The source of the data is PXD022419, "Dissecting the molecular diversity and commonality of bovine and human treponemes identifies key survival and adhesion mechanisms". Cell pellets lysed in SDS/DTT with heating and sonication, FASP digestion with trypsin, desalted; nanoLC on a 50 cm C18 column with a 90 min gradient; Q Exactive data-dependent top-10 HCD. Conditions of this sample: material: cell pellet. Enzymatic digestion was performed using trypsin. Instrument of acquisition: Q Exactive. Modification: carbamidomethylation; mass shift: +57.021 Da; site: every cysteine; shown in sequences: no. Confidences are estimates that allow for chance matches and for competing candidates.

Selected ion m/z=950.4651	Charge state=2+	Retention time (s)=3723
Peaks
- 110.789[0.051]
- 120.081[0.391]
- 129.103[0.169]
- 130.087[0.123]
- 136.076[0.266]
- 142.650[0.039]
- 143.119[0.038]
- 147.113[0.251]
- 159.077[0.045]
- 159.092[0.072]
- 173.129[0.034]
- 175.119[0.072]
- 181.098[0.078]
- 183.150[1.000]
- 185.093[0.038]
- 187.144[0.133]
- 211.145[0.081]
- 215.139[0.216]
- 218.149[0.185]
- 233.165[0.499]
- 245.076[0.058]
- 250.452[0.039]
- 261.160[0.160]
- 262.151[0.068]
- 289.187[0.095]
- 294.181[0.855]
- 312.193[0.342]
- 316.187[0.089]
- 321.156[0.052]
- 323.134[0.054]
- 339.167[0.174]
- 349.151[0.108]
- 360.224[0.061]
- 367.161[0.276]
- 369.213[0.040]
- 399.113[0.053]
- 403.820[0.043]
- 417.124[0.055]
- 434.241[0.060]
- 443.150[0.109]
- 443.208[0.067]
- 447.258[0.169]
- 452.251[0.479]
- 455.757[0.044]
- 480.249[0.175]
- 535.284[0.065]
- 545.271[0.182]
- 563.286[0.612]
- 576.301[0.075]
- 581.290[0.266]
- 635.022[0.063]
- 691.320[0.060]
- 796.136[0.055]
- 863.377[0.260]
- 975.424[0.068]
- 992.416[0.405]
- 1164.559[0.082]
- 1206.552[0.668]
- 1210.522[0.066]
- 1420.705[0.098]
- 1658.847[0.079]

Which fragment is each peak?
y1 +K 147.113
y2 +A 218.149
y3 +A 289.187
y4 +A 360.224
y5 +S 447.258
y6 +E 576.301
y7 +D 691.320
y9 +GD 863.377
y10 +E 992.416
y12 +TI 1206.552
b4 367.161
b5 +I 480.249
b6 +T 581.290
y1-H2O 129.103
y1-NH3 130.087
b4-H2O 349.151
b6-H2O 563.286
a4 339.167
a5 452.251
TPI-H2O internal 294.181
TPI internal 312.193
TIT internal 316.187
GTPI internal 369.213
EGDD internal 417.124

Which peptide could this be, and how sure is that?
(pyro)-QGTPITITIEGDDESAAAK
Est. probability: 99%
Next best: n/a

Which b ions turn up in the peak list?
b4, b5 and b6.

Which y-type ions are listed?
y1, y2, y3, y4, y5, y6, y7, y9, y10 and y12.

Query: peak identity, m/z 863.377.
m/z 863.377 corresponds to y9, i.e. the last 9 residues (GDDESAAAK), charge 1+.